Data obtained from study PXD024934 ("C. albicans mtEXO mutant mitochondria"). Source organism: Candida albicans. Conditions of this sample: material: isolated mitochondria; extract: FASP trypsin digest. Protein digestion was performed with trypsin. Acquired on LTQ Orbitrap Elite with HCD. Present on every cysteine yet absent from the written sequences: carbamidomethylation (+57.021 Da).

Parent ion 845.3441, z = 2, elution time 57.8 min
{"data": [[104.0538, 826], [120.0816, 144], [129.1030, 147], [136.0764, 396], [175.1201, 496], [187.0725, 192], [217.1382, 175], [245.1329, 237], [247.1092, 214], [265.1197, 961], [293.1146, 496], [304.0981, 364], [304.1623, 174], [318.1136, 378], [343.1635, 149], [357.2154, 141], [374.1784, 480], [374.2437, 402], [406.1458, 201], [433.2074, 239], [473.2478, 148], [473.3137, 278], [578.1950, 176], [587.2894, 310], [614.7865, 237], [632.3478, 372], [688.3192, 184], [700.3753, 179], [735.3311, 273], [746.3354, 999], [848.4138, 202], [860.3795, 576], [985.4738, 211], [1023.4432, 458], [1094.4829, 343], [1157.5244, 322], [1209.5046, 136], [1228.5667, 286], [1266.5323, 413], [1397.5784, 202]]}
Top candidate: EYMGDAYNPTDEER
Match confidence: confident
Mods: none; Formula: C70H100N18O29S; Calculated monoisotopic mass: 1688.6624 Da; Explained intensity: 58%; Cleavages seen: 10 of 13; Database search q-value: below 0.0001; Taxon: Candida albicans; Neutral mass: 1688.674 Da; Order not fixed by the main ion series: E1-Y2, P9-D11
Identified fragments: 175.1201 (y1); 304.1623 (y2); 433.2074 (y3); 746.3354 (y6); 860.3795 (y7); 1023.4432 (y8); 1094.4829 (y9); 1209.5046 (y10); 1266.5323 (y11); 1397.5784 (y12); 293.1146 (b2); 406.1458 (b3-H2O); 578.1950 (b5-H2O); 265.1197 (a2); 187.0725 (int. DA); 304.0981 (int. MGD); 104.0538 (imm. M); 136.0764 (imm. Y)